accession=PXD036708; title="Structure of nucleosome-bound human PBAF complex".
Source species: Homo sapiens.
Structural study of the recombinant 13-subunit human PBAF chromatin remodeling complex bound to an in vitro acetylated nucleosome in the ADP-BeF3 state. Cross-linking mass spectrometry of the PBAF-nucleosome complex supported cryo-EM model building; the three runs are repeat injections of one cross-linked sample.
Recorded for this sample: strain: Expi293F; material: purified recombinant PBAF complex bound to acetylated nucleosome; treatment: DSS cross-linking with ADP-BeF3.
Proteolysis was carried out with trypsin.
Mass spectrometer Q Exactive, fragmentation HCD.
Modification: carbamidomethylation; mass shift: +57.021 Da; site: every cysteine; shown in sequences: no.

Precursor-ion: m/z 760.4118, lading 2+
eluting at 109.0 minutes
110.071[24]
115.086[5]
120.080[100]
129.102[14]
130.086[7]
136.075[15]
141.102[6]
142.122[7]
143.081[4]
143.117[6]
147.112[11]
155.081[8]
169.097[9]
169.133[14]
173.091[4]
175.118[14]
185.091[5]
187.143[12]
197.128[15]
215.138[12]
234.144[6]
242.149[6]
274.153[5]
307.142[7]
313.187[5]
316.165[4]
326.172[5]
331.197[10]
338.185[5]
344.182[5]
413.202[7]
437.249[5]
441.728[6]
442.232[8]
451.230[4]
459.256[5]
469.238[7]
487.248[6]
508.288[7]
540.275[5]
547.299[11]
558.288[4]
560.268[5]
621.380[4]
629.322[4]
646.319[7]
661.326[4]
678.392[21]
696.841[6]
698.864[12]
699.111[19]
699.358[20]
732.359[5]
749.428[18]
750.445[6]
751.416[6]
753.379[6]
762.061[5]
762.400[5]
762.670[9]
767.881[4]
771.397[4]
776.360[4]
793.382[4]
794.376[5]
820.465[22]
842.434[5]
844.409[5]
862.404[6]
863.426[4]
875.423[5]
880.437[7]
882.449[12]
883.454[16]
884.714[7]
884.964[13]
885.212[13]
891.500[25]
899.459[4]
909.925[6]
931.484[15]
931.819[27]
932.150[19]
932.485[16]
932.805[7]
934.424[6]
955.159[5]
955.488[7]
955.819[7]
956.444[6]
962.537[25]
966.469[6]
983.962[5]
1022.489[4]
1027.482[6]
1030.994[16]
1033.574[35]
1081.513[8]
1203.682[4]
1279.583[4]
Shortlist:
1) ATGSGIAAAAAGLAVYR (prob. 0.99)
Modifications: none
Calculated monoisotopic mass: 1518.8154 Da
Explained intensity: 27%
Bonds covered: 13 of 16
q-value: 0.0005
From protein: SWI/SNF complex subunit SMARCC1 (SMARCC1, Q92922)
Taxon: Homo sapiens
Termini: one end was not made by the enzyme
Assigned peaks: 175.118 y1 | 338.185 y2 | 437.249 y3 | 508.288 y4 | 678.392 y6 | 749.428 y7 | 820.465 y8 | 891.500 y9 | 962.537 y10 | 1033.574 y11 | 1203.682 y13 | 173.091 b2 | 487.248 b6 | 558.288 b7 | 629.322 b8 | 771.397 b10 | 842.434 b11 | 899.459 b12 | 155.081 b2-H2O | 469.238 b6-H2O | 540.275 b7-H2O | 753.379 b10-H2O | 459.256 a6 | 242.149 int(GIA) | 313.187 int(GIAA) | 136.075 Imm-Y